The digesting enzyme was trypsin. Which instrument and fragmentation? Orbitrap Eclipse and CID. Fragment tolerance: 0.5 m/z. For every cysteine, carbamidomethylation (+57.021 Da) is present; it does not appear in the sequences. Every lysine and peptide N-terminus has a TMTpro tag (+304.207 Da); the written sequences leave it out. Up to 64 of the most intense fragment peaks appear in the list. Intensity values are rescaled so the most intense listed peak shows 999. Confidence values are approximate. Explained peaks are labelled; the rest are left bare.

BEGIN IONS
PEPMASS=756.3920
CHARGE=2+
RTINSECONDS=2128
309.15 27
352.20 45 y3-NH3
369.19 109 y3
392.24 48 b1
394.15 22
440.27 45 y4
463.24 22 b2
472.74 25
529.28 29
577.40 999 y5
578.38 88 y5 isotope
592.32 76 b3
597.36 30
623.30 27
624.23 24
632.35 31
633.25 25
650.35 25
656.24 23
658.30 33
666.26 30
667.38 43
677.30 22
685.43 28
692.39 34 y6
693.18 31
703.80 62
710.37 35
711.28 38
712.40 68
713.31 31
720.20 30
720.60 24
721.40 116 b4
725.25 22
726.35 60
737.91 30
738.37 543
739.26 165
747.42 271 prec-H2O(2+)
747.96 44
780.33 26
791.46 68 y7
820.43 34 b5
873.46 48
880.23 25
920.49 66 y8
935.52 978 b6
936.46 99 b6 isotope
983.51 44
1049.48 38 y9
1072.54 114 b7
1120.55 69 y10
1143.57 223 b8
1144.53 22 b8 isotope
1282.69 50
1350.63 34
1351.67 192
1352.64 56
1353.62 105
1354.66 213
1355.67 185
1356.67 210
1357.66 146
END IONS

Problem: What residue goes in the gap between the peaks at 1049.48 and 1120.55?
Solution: gap=71.07; residue=alanine (A); residue mass=71.04

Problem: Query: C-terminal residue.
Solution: Arginine, written R.

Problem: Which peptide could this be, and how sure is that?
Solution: SAEEVDHAPPR [secure, 99%]

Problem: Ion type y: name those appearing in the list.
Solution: y3, y4, y5, y6, y7, y8, y9 and y10.

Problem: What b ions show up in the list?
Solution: b1, b2, b3, b4, b5, b6, b7 and b8.

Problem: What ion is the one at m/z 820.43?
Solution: The peak at m/z 820.43 is assigned to b5, which represents the first 5 residues (SAEEV), charge 1+.

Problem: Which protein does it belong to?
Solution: Carbon monoxide oxidation accessory protein CoxG (KY5_4251, A0A291QC30), residues 242 to 252; the same sequence is also encoded elsewhere (other genes: 1).